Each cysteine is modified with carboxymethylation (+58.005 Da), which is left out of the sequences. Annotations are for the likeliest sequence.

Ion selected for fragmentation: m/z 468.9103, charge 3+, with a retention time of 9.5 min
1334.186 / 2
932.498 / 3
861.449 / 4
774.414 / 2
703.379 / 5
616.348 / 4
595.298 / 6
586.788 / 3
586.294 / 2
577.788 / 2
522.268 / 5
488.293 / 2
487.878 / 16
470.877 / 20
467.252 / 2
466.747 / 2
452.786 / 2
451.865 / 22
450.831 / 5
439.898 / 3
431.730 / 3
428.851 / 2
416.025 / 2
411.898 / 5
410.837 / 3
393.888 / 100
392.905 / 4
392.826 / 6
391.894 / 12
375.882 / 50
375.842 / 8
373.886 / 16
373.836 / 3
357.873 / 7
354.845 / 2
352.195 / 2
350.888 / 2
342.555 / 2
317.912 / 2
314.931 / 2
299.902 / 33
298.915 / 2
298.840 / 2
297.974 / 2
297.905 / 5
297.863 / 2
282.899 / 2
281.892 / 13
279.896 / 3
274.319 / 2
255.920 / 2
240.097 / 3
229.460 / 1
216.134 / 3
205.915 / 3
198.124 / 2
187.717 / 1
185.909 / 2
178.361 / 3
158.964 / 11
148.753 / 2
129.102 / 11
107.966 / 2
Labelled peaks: 488.29 = y4, 616.35 = y6 +GA, 703.38 = y7 +S, 352.20 = y7++, 774.41 = y8 +A, 861.45 = y9 +S, 932.50 = y10 +A, 466.75 = y10++, 595.30 = y12++ +EQ, 439.90 = y13+++ +K, 216.13 = b2 +SK, 522.27 = y11-NH3++, 586.29 = y12-H2O++, 586.79 = y12-NH3++, 198.12 = b2-H2O, 467.25 = y10++ isotope
Peptide call: SKEQASASGAQKGR
Conf.: 90%
Formula: C55H97N21O22
Calculated mass: 1403.7117 Da
Bond coverage: 8 of 13
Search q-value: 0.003
Species: Homo sapiens
Peptide ends: one end was not made by the enzyme

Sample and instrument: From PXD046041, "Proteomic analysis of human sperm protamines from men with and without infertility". The sample analysed here came from Homo sapiens. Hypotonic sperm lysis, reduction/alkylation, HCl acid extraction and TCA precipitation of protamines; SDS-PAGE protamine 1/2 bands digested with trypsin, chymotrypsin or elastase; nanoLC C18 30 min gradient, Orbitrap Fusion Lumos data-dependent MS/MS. Sample conditions: material: sperm; extract: acid-extracted protamines, gel bands of protamine 1 and 2. Protease for the digest: chymotrypsin. Mass spectrometer used: Orbitrap Fusion Lumos.